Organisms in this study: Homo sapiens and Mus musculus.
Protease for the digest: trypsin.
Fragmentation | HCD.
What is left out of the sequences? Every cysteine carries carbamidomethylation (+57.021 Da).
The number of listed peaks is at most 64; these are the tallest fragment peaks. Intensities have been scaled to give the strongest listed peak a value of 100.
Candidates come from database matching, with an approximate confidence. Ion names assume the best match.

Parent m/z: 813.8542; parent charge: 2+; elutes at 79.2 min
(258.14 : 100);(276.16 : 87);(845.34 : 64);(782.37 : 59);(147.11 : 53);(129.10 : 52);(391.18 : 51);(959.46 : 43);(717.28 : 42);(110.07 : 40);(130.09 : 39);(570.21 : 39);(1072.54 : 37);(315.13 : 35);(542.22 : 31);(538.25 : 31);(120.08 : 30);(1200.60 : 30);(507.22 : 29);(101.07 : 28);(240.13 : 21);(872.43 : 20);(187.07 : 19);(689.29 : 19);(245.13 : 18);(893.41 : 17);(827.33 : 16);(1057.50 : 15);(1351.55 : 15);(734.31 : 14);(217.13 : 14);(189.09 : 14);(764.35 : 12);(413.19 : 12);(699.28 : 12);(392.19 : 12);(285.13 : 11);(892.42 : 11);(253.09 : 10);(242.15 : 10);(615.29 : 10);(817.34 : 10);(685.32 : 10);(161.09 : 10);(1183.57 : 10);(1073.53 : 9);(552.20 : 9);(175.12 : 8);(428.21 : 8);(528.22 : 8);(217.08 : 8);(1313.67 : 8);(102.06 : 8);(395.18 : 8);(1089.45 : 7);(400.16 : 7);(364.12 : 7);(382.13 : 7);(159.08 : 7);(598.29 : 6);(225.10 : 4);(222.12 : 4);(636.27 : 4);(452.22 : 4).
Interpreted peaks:
mz,ion
101.07,immonium Q
102.06,immonium E
110.07,immonium H
120.08,immonium F
129.10,y1-H2O
130.09,y1-NH3
147.11,y1
161.09,a2
189.09,b2
217.08,int SE
217.13,int PF-CO
225.10,int DH-CO
245.13,int PF
253.09,int DH
258.14,y2-H2O
276.16,y2
285.13,int HF
364.12,int EDH-H2O
382.13,int EDH
391.18,y3
400.16,int DHF
413.19,int HFQ
507.22,int PFFN(+0.98)
528.22,int DHFQ
538.25,y4
542.22,a5
552.20,b5-H2O
570.21,b5
685.32,y5
689.29,a6
699.28,b6-H2O
717.28,b6
764.35,y6-H2O
782.37,y6
827.33,b7-H2O
845.34,b7
892.42,y7-H2O
893.41,y7-NH3
1057.50,y8
1089.45,b9
1351.55,b11
Proposed sequence: TSEDHFQPFFN(+0.98)EK
Chance of being right: 99%
Modifications: deamidation on N11
Mass error: -3.7 ppm
Explained intensity: 76%
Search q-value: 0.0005
Protein match: Prothrombin (F2, P00735)
Position in protein: 318-330
Order not shown by the fragments: T1-S2, E3-H5